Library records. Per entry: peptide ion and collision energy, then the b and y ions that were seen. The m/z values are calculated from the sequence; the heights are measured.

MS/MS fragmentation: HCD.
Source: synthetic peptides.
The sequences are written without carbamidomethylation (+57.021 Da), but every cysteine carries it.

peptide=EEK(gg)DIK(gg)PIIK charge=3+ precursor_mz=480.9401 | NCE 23
147.113, 9.0 y1
235.670, 7.0 y4^2
259.092, 3.0 b2
260.197, 9.0 y2
356.739, 14.0 y5^2
373.281, 2.0 y3
413.281, 21.0 y6^2
470.334, 100.0 y4
470.795, 3.0 y7^2
486.243, 6.0 b6^2
501.230, 2.0 b3
591.312, 1.0 b8^2
591.864, 14.0 y8^2
616.257, 3.0 b4
656.385, 2.0 y9^2
712.472, 14.0 y5
729.341, 6.0 b5
825.556, 1.0 y6

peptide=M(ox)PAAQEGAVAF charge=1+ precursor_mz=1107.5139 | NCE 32
166.086, 2.0 y1
237.123, 8.0 y2
245.095, 100.0 b2
316.133, 86.0 b3
336.192, 3.0 y3
387.170, 85.0 b4
515.228, 54.0 b5
593.293, 2.0 y6
644.271, 47.0 b6
701.292, 29.0 b7
721.352, 4.0 y7
772.329, 56.0 b8
792.389, 3.0 y8
871.398, 25.0 b9
942.435, 7.0 b10
960.479, 5.0 y10

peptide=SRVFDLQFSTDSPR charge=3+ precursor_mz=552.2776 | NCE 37
175.119, 8.0 y1
244.140, 3.0 b2
272.172, 7.0 y2
303.156, 2.0 b5^2
343.209, 2.0 b3
359.204, 36.0 y3
359.698, 2.0 b6^2
474.231, 15.0 y4
490.277, 5.0 b4
575.278, 22.0 y5
605.304, 100.0 b5
662.310, 43.0 y6
718.388, 29.0 b6
809.379, 40.0 y7
846.447, 33.0 b7

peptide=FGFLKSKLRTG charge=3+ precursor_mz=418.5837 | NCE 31
205.097, 14.0 b2
331.203, 2.0 y6^2
333.188, 3.0 y3
352.166, 2.0 b3
395.251, 17.0 y7^2
446.272, 11.0 y4
451.793, 22.0 y8^2
525.327, 24.0 y9^2
553.838, 100.0 y10^2
574.367, 8.0 y5
661.399, 36.0 y6
789.494, 16.0 y7
902.578, 3.0 y8

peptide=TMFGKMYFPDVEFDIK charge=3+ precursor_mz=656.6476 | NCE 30
147.113, 14.0 y1
233.095, 37.0 b2
260.197, 42.0 y2
283.144, 1.0 b5^2
375.224, 6.0 y3
380.164, 4.0 b3
481.745, 47.0 y8^2
522.292, 17.0 y4
555.279, 5.0 y9^2
565.280, 4.0 b5
651.335, 19.0 y5
696.321, 7.0 b6
750.403, 24.0 y6
766.379, 6.0 y12^2
794.889, 6.0 y13^2
859.384, 26.0 b7
865.430, 29.0 y7
868.424, 28.0 y14^2
962.483, 100.0 y8
1006.453, 16.0 b8
1109.551, 21.0 y9
1218.532, 1.0 b10
1272.615, 15.0 y10
1403.655, 9.0 y11

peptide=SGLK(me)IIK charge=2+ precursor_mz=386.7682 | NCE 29
145.061, 8.0 b2
147.113, 55.0 y1
258.145, 1.0 b3
260.197, 8.0 y2
314.741, 6.0 y5^2
343.252, 17.0 y6^2
373.281, 2.0 y3
400.255, 20.0 b4
513.340, 100.0 b5
515.392, 12.0 y4
626.424, 48.0 b6
628.476, 10.0 y5
685.497, 11.0 y6

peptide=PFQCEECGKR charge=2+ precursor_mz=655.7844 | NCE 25
175.119, 33.0 y1
245.128, 54.0 b2
303.214, 4.0 y2
360.235, 7.0 y3
373.187, 49.0 b3
520.266, 26.0 y4
533.218, 10.0 b4
533.724, 82.0 y8^2
607.258, 100.0 y9^2
649.309, 27.0 y5
662.260, 12.0 b5
778.351, 28.0 y6
791.303, 13.0 b6
938.382, 87.0 y7
951.333, 5.0 b7
1008.355, 2.0 b8
1066.440, 82.0 y8
1136.450, 26.0 b9
1213.509, 17.0 y9

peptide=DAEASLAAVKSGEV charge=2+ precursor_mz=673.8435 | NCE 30
118.086, 8.0 y1
187.071, 58.0 b2
316.114, 83.0 b3
387.151, 33.0 b4
391.182, 5.0 y4
474.183, 22.0 b5
519.277, 89.0 y5
522.272, 1.0 b11^2
587.267, 11.0 b6
618.346, 53.0 y6
658.304, 15.0 b7
689.383, 73.0 y7
729.341, 11.0 b8
760.420, 100.0 y8
828.410, 4.0 b9
873.504, 30.0 y9
960.536, 43.0 y10
1031.573, 19.0 y11
1043.537, 3.0 b11
1100.558, 4.0 b12
1160.616, 3.0 y12
1229.601, 5.0 b13